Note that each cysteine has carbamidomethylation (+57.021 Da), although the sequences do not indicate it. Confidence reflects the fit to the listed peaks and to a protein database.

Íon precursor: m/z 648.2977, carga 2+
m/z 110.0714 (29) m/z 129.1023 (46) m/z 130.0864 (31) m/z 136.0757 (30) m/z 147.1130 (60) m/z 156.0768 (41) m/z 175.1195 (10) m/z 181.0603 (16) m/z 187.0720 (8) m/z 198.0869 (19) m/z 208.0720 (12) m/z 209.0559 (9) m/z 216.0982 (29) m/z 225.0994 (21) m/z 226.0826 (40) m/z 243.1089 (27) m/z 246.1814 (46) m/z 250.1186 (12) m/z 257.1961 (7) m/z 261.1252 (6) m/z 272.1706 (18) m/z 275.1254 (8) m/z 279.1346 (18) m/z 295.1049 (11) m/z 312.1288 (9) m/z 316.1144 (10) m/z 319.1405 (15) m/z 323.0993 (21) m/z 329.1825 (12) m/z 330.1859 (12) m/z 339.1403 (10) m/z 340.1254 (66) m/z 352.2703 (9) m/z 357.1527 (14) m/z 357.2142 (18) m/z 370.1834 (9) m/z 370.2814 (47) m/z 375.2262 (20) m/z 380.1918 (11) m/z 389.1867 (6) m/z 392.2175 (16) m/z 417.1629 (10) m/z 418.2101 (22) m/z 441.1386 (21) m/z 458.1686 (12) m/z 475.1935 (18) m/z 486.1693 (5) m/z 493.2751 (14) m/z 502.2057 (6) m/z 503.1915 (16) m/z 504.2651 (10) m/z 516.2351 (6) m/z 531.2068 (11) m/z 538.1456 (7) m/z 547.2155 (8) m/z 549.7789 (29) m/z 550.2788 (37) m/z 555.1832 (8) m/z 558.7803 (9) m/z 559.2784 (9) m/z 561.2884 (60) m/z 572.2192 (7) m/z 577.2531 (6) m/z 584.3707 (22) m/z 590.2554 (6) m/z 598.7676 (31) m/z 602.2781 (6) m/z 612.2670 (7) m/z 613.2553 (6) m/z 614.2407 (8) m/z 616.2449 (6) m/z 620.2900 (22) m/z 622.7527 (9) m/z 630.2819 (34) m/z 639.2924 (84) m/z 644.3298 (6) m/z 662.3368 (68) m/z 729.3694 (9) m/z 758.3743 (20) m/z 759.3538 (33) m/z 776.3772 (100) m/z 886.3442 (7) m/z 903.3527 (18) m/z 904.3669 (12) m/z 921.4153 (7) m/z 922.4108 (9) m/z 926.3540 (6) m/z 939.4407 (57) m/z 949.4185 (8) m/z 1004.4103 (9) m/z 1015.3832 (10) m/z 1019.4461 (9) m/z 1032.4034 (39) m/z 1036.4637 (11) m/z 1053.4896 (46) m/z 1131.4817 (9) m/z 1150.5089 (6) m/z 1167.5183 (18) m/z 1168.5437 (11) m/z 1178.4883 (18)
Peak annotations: 147.1130 is y1+ +K, 246.1814 is y2+ +V, 375.2262 is y3+ +E, 504.2651 is y4+ +E, 561.2884 is y5+ +G, 662.3368 is y6+ +T, 776.3772 is y7+ +N, 939.4407 is y8+ +Y, 1053.4896 is y9+ +N, 1167.5183 is y10+ +N, 243.1089 is b2+ +QN, 357.1527 is b3+ +N, 129.1023 is y1-H2O+, 130.0864 is y1-NH3+, 357.2142 is y3-H2O+, 644.3298 is y6-H2O+, 758.3743 is y7-H2O+, 759.3538 is y7-NH3+, 922.4108 is y8-NH3+, 1036.4637 is y9-NH3+, 1150.5089 is y10-NH3+, 225.0994 is b2-H2O+, 226.0826 is b2-NH3+, 339.1403 is b3-H2O+, 340.1254 is b3-NH3+, 502.2057 is b4-H2O+, 503.1915 is b4-NH3+, 616.2449 is b5-H2O+, 903.3527 is b8-H2O+, 1032.4034 is b9-H2O+, 1131.4817 is b10-H2O+, 639.2924 is precursor-H2O++, 187.0720 is GE internal, 198.0869 is NT-H2O internal, 216.0982 is NT internal, 316.1144 is GEE internal, 417.1629 is TGEE internal, 136.0757 is immonium Y
Sequence: QNNYNTGEEVK
ID confidence: firm
Chemical formula: C53H82N16O22; Precursor mass error: +1.5 ppm; Explained intensity: 57%; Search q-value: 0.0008; From protein: Complement C3a.1 precursor (c3a.1, A0A8M1P7C1); Residues: 558-568; Residues the ladder does not order: none

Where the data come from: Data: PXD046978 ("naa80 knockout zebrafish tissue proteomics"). The specimen is from Danio rerio. Tissue lysis in NP-40 buffer, reduction/alkylation, protein aggregation capture on magnetic beads, trypsin/LysC digestion, C18 desalting; nanoLC 50 cm C18, 195 min gradient, Orbitrap Exploris 480 DDA Top15 HCD. Sample conditions: material: gut; genotype: wild type. The sample was digested using trypsin. Fragment spectra were generated by HCD and measured on Orbitrap Exploris 480.